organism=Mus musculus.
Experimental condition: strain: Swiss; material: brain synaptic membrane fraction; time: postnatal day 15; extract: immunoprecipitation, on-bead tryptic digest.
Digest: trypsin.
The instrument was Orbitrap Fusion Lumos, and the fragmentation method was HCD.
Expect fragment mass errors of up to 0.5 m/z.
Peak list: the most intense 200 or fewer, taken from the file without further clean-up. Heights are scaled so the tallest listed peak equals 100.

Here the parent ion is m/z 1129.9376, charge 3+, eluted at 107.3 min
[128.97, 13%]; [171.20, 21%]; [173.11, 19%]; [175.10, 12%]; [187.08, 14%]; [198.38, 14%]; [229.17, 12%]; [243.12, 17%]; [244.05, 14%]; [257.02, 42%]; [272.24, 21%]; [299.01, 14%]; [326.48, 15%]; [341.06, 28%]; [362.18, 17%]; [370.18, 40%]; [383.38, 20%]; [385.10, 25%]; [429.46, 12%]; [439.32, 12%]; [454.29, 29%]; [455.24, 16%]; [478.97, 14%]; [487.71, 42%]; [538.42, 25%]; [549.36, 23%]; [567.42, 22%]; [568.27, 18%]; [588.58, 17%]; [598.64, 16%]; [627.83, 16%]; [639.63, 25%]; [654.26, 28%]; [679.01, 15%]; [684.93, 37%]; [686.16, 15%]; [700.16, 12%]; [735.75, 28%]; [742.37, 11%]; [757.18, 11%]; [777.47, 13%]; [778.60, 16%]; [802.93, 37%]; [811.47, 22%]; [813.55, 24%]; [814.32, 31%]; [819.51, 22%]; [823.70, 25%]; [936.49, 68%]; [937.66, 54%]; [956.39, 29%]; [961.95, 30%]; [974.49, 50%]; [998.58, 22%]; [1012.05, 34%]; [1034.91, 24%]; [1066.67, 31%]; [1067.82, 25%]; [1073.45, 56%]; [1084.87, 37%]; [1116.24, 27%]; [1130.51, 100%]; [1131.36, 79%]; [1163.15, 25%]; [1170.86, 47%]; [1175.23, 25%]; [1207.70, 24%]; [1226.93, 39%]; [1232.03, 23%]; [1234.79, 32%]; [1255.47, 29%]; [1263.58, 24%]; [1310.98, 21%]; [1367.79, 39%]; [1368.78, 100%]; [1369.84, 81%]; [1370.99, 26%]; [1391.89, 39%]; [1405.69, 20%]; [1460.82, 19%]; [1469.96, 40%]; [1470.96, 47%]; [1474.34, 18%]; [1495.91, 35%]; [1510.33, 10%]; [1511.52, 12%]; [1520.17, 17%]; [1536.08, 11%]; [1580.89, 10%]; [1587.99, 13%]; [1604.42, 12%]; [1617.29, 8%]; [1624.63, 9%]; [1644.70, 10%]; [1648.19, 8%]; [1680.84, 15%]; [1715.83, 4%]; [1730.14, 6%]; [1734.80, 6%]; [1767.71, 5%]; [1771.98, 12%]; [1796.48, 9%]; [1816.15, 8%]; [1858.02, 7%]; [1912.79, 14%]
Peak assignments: y1 (175.10); y7 (778.60); y9 (974.49); y9^2 (487.71); y10 (1073.45); y11 (1170.86); y13 (1368.78); y13^2 (684.93); y14 (1469.96); y24^2 (1226.93); b2 (128.97); b3 (257.02); b4 (370.18); b6 (538.42); b10 (936.49); b25^2 (1207.70); y9-18 (956.39); y17-18 (1734.80); a3 (229.17); y8^2 or a5 (439.32); y13 M+1 (1369.84)
Proposed sequence: AGQIPATALLPTMTPDGLAVTPTPVPVVGSQMTR
Est. probability: 0.99
PTMs: none; Elemental formula: C149H251N39O46S2; Monoisotopic mass: 3386.7942 Da; Intensity explained: 30%; Cleavages seen: 12 of 33; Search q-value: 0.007; Protein match: Splicing factor U2AF 65 kDa subunit (U2af2, P26369); Location: 113-146; Observed mass: 3386.791 Da